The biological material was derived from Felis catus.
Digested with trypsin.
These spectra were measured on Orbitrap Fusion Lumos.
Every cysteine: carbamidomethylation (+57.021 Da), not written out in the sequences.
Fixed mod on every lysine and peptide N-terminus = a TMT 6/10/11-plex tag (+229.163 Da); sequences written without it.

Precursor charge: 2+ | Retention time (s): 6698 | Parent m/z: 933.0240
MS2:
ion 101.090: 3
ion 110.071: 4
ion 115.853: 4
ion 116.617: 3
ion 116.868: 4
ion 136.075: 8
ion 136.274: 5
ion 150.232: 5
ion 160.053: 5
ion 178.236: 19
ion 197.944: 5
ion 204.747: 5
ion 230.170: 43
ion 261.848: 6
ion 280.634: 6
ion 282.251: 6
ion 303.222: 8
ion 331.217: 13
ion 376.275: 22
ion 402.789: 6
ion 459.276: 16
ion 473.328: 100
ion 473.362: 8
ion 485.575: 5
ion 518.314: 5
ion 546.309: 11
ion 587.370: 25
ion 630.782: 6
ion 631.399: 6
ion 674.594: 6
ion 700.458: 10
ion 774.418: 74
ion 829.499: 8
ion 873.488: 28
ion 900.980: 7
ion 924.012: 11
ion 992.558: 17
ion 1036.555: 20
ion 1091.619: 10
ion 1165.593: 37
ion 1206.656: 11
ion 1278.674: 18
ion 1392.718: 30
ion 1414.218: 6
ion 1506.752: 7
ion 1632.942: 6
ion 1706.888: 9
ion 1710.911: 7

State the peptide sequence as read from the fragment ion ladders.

With m/z 933.0240 and charge 2+, the precursor has a neutral mass of 1864.033 Da.

y-ion ladder, read starting at the C-terminus, from H2O plus a proton (19.018):
y1 376.275: +357.257 = K(+229.16)
y2 473.328: +97.053 = P
y3 587.370: +114.042 = N
y4 700.458: +113.088 = L/I
y5 829.499: +129.041 = E
y6 992.558: +163.059 = Y
y7 1091.619: +99.061 = V
y8 1206.656: +115.037 = D
From the last y ion to the whole peptide (MH+): 658.38 = a gap (residues unknown)

b series, reading in from the N-terminus, initial value a proton (1.007):
b1 331.217: +330.210 = T with the terminal +229.16
b2 459.276: +128.059 = Q
b3 546.309: +87.033 = S
b5 774.418: +228.109 = a mass that would fit D + L/I, or E + V, or M + P
b6 873.488: +99.070 = V
b7 1036.555: +163.067 = Y
b8 1165.593: +129.038 = E
b9 1278.674: +113.081 = L/I
b10 1392.718: +114.044 = N
From the last b ion to the whole peptide (MH+, less water): 454.31 = a mass that would fit K(+229.16) + P

The complement of y 1206.656 lies 113.08 from b 546.309: L/I

The peptide in the match is TQSLDVYELNPK, at 1864.035 Da by calculation. The mass differences alone cannot distinguish L from I.

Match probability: 99%
Peak assignments:
ion	m/z
imm(Y)	136.075
whole tag	230.170
a1	303.222
b1	331.217
y1	376.275
b2	459.276
y2	473.328
a3	518.314
b3	546.309
y3	587.370
y4	700.458
b5	774.418
y5	829.499
b6	873.488
prec-H2O++	924.012
y6	992.558
b7	1036.555
y7	1091.619
b8	1165.593
y8	1206.656
b9	1278.674
b10	1392.718